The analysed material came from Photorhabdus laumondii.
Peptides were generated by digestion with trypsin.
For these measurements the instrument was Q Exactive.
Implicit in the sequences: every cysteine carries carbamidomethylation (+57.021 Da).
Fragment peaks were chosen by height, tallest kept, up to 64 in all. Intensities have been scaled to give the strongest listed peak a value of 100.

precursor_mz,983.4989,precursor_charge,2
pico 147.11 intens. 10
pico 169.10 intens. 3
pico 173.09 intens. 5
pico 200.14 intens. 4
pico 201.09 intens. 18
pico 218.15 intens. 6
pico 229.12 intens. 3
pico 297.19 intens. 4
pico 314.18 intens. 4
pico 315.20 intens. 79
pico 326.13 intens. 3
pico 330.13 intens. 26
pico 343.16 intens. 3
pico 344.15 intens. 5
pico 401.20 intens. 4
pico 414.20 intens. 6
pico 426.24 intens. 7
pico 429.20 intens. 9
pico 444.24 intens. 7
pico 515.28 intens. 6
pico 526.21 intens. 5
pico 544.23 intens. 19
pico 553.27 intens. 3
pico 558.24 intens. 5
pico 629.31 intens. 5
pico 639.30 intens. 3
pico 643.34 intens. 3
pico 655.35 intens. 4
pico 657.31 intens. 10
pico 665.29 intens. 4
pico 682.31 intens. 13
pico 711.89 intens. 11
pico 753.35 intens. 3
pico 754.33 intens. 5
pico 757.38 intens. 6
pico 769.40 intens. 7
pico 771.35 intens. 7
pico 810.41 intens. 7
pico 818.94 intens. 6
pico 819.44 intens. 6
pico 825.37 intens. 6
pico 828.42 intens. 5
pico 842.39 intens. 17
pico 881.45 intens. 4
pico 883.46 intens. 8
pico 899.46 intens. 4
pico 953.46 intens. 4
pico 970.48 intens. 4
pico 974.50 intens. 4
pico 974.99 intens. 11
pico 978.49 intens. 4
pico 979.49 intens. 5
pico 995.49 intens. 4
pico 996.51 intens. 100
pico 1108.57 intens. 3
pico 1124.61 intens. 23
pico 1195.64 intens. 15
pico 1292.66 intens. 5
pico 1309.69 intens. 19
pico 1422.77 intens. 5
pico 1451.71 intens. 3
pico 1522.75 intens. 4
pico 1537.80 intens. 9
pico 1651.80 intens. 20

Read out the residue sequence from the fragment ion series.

The precursor is at m/z 983.4989, its charge is 2+, and its neutral mass is 1964.983 Da.

y ladder (C-terminus first), start = water + proton (19.018):
y1 147.11: +128.09 = K
y2 218.15: +71.04 = A
y3 315.20: +97.05 = P
y4 444.24: +129.04 = E
y5 515.28: +71.04 = A
y6 643.34: +128.06 = Q
y7 757.38: +114.04 = N
y8 828.42: +71.04 = A
y9 899.46: +71.04 = A
y10 996.51: +97.05 = P
y11 1124.61: +128.10 = K
y12 1195.64: +71.03 = A
y13 1309.69: +114.05 = N
y14 1422.77: +113.08 = L/I
y15 1537.80: +115.03 = D
MH+ - last y ion: 428.19 = residues left unassigned

Beginning at a proton (1.007), read the b ions from the N-terminus:
b2 201.09: +200.08 = possibly A + E
b3 330.13: +129.04 = E
b4 429.20: +99.07 = V
b5 544.23: +115.03 = D
b6 657.31: +113.08 = L/I
b7 771.35: +114.04 = N
b8 842.39: +71.04 = A
b9 970.48: +128.09 = K
b? 1451.71: +481.23 = residues left unassigned
b? 1522.75: +71.04 = A
b? 1651.80: +129.05 = E
Gap between the last b ion and the whole peptide (MH+, less water): 296.18 = residues left unassigned

Partial sequence: <gap 200.08>EVDLNAKPAANQAEPAK. Mass does not tell L from I, so L stands for either.

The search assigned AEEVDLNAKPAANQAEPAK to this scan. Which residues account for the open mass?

200.08 = AE (calculated 200.080)
Calculated mass 1964.980 Da; observed 1964.983 Da.

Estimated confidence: 99%
Fragment matches: 147.11 = y1 | 169.10 = int(PA) | 173.09 = a2 | 200.14 = y2-18 | 201.09 = b2 | 218.15 = y2 | 229.12 = int(EV) | 297.19 = y3-18 | 314.18 = int(NAK) | 315.20 = y3 | 326.13 = int(EVD-18) | 330.13 = b3 | 343.16 = int(DLN) | 344.15 = int(EVD) | 401.20 = a4 | 414.20 = int(DLNA) | 426.24 = y4-18 | 429.20 = b4 | 444.24 = y4 | 515.28 = y5 | 526.21 = b5-18 | 544.23 = b5 | 553.27 = int(PAANQA) | 629.31 = a6 | 639.30 = b6-18 | 643.34 = y6 | 655.35 = y13^2+ | 657.31 = b6 | 711.89 = y14^2+ | 753.35 = b7-18 | 754.33 = b7-17 | 757.38 = y7 | 769.40 = y15^2+ | 771.35 = b7 | 810.41 = y8-18 | 818.94 = y16^2+ | 819.44 = y16^2+ isotope | 825.37 = b8-17 | 828.42 = y8 | 842.39 = b8 | 881.45 = y9-18 | 883.46 = y17^2+ | 899.46 = y9 | 953.46 = b9-17 | 970.48 = b9 | 974.50 = precursor-18^2+ | 974.99 = precursor-17^2+ | 978.49 = y10-18 | 979.49 = y10-17 | 996.51 = y10 | 1124.61 = y11 | 1195.64 = y12 | 1292.66 = y13-17 | 1309.69 = y13 | 1422.77 = y14 | 1451.71 = b14 | 1522.75 = b15 | 1537.80 = y15 | 1651.80 = b16